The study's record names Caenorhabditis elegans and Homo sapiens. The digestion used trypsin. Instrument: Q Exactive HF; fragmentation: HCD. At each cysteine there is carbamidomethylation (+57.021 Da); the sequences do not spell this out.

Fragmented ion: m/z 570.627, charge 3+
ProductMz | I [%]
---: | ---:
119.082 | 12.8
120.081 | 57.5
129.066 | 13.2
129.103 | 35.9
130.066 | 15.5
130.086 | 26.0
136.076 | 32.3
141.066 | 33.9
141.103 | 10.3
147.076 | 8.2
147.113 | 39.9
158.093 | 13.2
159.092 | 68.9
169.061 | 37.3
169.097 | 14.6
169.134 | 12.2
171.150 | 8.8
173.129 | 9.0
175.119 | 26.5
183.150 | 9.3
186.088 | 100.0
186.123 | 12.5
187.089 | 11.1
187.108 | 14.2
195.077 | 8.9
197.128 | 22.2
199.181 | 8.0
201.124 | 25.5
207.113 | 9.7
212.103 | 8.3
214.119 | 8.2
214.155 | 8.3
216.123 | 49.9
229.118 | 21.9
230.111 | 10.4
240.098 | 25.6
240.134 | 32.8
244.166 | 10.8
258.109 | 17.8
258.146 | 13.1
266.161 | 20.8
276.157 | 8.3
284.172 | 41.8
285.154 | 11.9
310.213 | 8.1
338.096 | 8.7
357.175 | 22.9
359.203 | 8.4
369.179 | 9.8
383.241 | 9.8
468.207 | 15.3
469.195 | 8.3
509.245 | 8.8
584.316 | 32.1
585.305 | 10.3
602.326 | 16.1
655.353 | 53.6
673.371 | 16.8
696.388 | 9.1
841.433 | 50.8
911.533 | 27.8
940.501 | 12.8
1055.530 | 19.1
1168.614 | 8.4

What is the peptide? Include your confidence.
ANVEQLDVWASNVHK (very strong, 99%)

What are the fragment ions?
y(1)-H2O = 129.103 | y(1)-NH3 = 130.086 | y(1) = 147.113 | a(2) = 158.093 | immonium W = 159.092 | b(2)-NH3 = 169.061 | b(2) = 186.088 | b(2) 13C = 187.089 | y(2)-H2O = 266.161 | y(2) = 284.172 | b(3) = 285.154 | int VEQ = 357.175 | y(3) = 383.241 | y(5) = 584.316 | y(7) = 841.433 | y(8) = 940.501 | y(10) = 1168.614